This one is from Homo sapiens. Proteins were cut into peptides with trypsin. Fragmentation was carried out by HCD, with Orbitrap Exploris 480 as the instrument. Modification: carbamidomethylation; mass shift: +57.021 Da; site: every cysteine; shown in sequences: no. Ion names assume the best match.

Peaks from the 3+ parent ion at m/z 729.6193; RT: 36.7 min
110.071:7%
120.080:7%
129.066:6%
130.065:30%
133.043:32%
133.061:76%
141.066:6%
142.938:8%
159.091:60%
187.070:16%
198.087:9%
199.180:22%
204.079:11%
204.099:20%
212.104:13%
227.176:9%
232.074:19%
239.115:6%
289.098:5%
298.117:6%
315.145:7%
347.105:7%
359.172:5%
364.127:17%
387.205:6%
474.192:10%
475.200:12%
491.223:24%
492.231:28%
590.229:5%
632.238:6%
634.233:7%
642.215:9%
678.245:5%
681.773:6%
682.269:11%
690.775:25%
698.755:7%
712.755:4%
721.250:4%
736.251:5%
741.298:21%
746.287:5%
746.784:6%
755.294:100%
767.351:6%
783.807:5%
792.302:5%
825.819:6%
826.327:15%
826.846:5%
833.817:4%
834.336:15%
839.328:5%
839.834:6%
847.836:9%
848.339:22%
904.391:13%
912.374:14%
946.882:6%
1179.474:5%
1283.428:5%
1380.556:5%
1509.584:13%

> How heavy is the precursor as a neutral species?
2185.836 Da, from (m/z − 1.00728) × 3.

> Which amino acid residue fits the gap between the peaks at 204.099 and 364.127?
A residue mass of 160.031, that of cysteine (C) with carbamidomethylation, matches the observed gap of 160.028.

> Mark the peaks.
[(133.061, "y1"), (204.099, "y2"), (364.127, "y3"), (1283.428, "y10"), (227.176, "b2"), (387.205, "b3"), (767.351, "b6"), (904.391, "b7"), (1179.474, "b9"), (590.229, "b9^2+"), (1380.556, "b11"), (690.775, "b11^2+"), (1509.584, "b12"), (755.294, "b12^2+"), (848.339, "b13^2+"), (912.374, "b14^2+"), (187.070, "y2-NH3"), (347.105, "y3-NH3"), (681.773, "b11-H2O^2+"), (682.269, "b11-NH3^2+"), (746.287, "b12-H2O^2+"), (746.784, "b12-NH3^2+"), (839.328, "b13-H2O^2+"), (839.834, "b13-NH3^2+"), (199.180, "a2"), (204.079, "CA-CO internal"), (232.074, "CA internal"), (289.098, "QC internal"), (315.145, "WQ internal"), (110.071, "imm. H"), (133.043, "imm. C(cam)"), (159.091, "imm. W")]

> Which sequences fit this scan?
LLCENHHCDSNEWQCAN [99%]

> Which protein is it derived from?
Low-density lipoprotein receptor-related protein 2 (LRP2, P98164), residues 3587 to 3603.

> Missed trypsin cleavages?
There are none.

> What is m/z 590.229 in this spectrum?
The peak at m/z 590.229 is assigned to b9^2+, which represents the first 9 residues (LLCENHHCD), charge 2+.

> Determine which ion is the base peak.
m/z 755.294 is assigned as b12^2+, that is, the first 12 residues (LLCENHHCDSNE), charge 2+.